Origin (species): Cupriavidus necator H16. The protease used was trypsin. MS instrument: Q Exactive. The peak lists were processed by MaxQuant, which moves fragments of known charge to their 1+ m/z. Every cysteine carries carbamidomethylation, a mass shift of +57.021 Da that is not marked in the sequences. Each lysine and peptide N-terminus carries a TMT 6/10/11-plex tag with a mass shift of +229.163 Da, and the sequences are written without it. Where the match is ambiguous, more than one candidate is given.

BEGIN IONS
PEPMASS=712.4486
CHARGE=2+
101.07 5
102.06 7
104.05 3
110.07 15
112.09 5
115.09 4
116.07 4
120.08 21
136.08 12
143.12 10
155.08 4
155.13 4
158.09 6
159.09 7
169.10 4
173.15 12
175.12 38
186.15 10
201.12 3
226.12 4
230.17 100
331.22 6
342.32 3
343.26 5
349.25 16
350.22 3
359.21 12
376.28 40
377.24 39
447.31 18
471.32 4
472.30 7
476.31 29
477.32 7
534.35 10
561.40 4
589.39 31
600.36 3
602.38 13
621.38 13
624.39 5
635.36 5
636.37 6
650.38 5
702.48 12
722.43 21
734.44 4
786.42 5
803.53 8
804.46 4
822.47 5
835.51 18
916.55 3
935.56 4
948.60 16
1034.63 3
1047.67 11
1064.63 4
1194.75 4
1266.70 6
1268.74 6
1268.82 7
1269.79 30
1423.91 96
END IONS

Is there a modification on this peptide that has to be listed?
No modification to report.

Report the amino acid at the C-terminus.
K, that is, lysine.

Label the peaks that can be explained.
mz,ion
376.28,y1
447.31,y2
534.35,y3
621.38,y4
722.43,y5
835.51,y6
948.60,y7
1047.67,y8
377.24,b1
476.31,b2
589.39,b3
702.48,b4
803.53,b5
349.25,a1
561.40,a3
120.08,imm(F)
230.17,whole tag

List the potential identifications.
  FVLLTSSAK (confidence 99%)

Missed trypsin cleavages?
Count: 0.

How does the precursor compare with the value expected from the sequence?
Computed m/z 712.4499, giving -1.8 ppm error.

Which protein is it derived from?
Isoleucine--tRNA ligase (ileS, Q0K7A0), residues 897 to 905.